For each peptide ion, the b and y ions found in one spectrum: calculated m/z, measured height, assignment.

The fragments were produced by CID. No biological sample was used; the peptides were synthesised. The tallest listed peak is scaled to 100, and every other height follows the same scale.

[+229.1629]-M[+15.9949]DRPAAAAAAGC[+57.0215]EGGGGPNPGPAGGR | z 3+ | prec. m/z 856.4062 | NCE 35
[
457.2518;14 "y(5)+"
514.2732;7 "y(6)+"
550.7896;14 "b(9)++"
586.3082;14 "b(10)++"
611.3260;100 "y(7)+"
614.8189;7 "b(11)++"
694.8342;7 "b(12)++"
759.3555;29 "b(13)++"
787.8663;14 "b(14)++"
816.4235;21 "b(5)+"
822.4217;21 "y(9)+"
844.8878;7 "b(16)++"
873.3985;14 "b(17)++"
879.4431;14 "y(10)+"
936.4646;14 "y(11)+"
978.9463;57 "b(19)++"
993.4861;14 "y(12)+"
1038.4930;36 "y(24)++"
1050.5076;43 "y(13)+"
1055.9834;21 "b(21)++"
1140.0283;14 "b(23)++"
1179.5502;14 "y(14)+"
1197.0498;7 "b(25)++"
1396.6023;14 "y(16)+"
]

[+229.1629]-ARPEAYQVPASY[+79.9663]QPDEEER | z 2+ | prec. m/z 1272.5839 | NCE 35
[
433.2041;5 "y(3)+"
457.3084;5 "b(2)+"
562.2467;28 "y(4)+"
683.4038;16 "b(4)+"
754.4409;5 "b(5)+"
774.3264;16 "y(6)+"
902.3850;2 "y(7)+"
917.5042;6 "b(6)+"
934.4507;2 "b(14)++"
991.9642;1 "b(15)++"
995.9069;1 "y(16)++"
1044.4333;1 "y(17)++"
1045.5629;19 "b(7)+"
1122.4839;5 "y(18)++"
1144.6312;79 "b(8)+"
1145.4147;46 "y(8)+"
1185.5281;6 "b(18)++"
1232.4467;100 "y(9)+"
1241.6840;5 "b(9)+"
1303.4838;11 "y(10)+"
1312.7211;10 "b(10)+"
1399.7532;3 "b(11)+"
1400.5366;49 "y(11)+"
1499.6050;9 "y(12)+"
1642.7828;2 "b(12)+"
1770.8413;14 "b(13)+"
1790.7269;4 "y(14)+"
1861.7640;7 "y(15)+"
1867.8942;1 "b(14)+"
1982.9210;27 "b(15)+"
1990.8066;3 "y(16)+"
]

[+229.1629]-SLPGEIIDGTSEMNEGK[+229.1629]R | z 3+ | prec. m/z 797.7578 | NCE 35
[
295.2028;6 "y(3)++"
317.2022;9 "b(1)+"
430.2863;17 "b(2)+"
482.2658;9 "y(6)++"
527.3391;6 "b(3)+"
532.3768;3 "y(2)+"
546.7871;6 "y(7)++"
584.3605;3 "b(4)+"
589.3983;11 "y(3)+"
590.3031;9 "y(8)++"
669.3377;100 "y(10)++"
713.4031;20 "b(5)+"
718.4409;14 "y(4)+"
726.8511;14 "y(11)++"
783.3932;20 "y(12)++"
826.4872;11 "b(6)+"
832.4838;6 "y(5)+"
839.9352;9 "y(13)++"
904.4565;9 "y(14)++"
932.9672;9 "y(15)++"
939.5712;9 "b(7)+"
963.5243;6 "y(6)+"
981.4937;54 "y(16)++"
1038.0356;11 "y(17)++"
1054.5981;31 "b(8)+"
1092.5669;3 "y(7)+"
1109.0773;20 "b(17)++"
1111.6196;3 "b(9)+"
1179.5989;3 "y(8)+"
1337.6681;6 "y(10)+"
1452.6951;6 "y(11)+"
]

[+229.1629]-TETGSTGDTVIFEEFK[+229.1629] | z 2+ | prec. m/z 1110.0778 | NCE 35
[
331.2179;3 "b(1)+"
376.2757;16 "y(1)+"
460.2605;15 "b(2)+"
523.3442;24 "y(2)+"
561.3082;10 "b(3)+"
618.3297;10 "b(4)+"
621.3526;1 "y(8)++"
652.3867;25 "y(3)+"
705.3616;13 "b(5)+"
707.3768;3 "y(10)++"
757.9006;2 "y(11)++"
781.4293;23 "y(4)+"
801.4166;1 "y(12)++"
806.4093;9 "b(6)+"
829.9274;1 "y(13)++"
863.4308;8 "b(7)+"
880.4512;6 "y(14)++"
928.4977;53 "y(5)+"
978.4578;100 "b(8)+"
1041.5818;42 "y(6)+"
1079.5054;53 "b(9)+"
1140.6503;12 "y(7)+"
1178.5739;33 "b(10)+"
1241.6979;84 "y(8)+"
1291.6578;35 "b(11)+"
1356.7249;8 "y(9)+"
1413.7463;19 "y(10)+"
1438.7263;13 "b(12)+"
1514.7939;10 "y(11)+"
1567.7689;16 "b(13)+"
1601.8260;5 "y(12)+"
1658.8475;13 "y(13)+"
1696.8115;14 "b(14)+"
1759.8951;14 "y(14)+"
1843.8799;7 "b(15)+"
1888.9377;5 "y(15)+"
]

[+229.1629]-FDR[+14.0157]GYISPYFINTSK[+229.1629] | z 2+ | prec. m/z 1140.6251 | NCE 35
[
376.2757;9 "y(1)+"
377.2386;1 "b(1)+"
463.3078;10 "y(2)+"
492.2656;14 "b(2)+"
564.3555;10 "y(3)+"
643.3531;1 "y(9)++"
662.3823;8 "b(3)+"
671.8533;3 "b(9)++"
678.3984;20 "y(4)+"
719.4038;2 "b(4)+"
745.3875;5 "b(10)++"
781.4268;4 "y(11)++"
791.4824;13 "y(5)+"
801.9295;96 "b(11)++"
858.9510;5 "b(12)++"
882.4671;4 "b(5)+"
894.9959;100 "y(13)++"
909.4749;4 "b(13)++"
938.5508;17 "y(6)+"
952.5094;9 "y(14)++"
995.5512;17 "b(6)+"
1082.5833;24 "b(7)+"
1179.6360;1 "b(8)+"
1198.6670;30 "y(8)+"
1285.6990;25 "y(9)+"
1342.6993;7 "b(9)+"
1398.7831;6 "y(10)+"
1489.7677;9 "b(10)+"
1561.8463;2 "y(11)+"
1602.8518;15 "b(11)+"
1618.8678;9 "y(12)+"
1716.8947;7 "b(12)+"
1788.9846;4 "y(13)+"
1817.9424;4 "b(13)+"
1904.9744;3 "b(14)+"
]

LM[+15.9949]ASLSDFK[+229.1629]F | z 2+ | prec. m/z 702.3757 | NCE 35
[
261.1267;6 "b(2)+"
332.1638;6 "b(3)+"
419.1959;7 "b(4)+"
436.7394;2 "y(5)++"
493.2814;2 "y(6)++"
523.3442;19 "y(2)+"
532.2800;11 "b(5)+"
536.7974;18 "y(7)++"
572.3160;3 "y(8)++"
619.3120;100 "b(6)+"
645.8337;9 "y(9)++"
670.4125;80 "y(3)+"
734.3389;9 "b(7)+"
785.4395;19 "y(4)+"
872.4716;50 "y(5)+"
881.4073;4 "b(8)+"
985.5556;14 "y(6)+"
1072.5876;15 "y(7)+"
1143.6248;31 "y(8)+"
]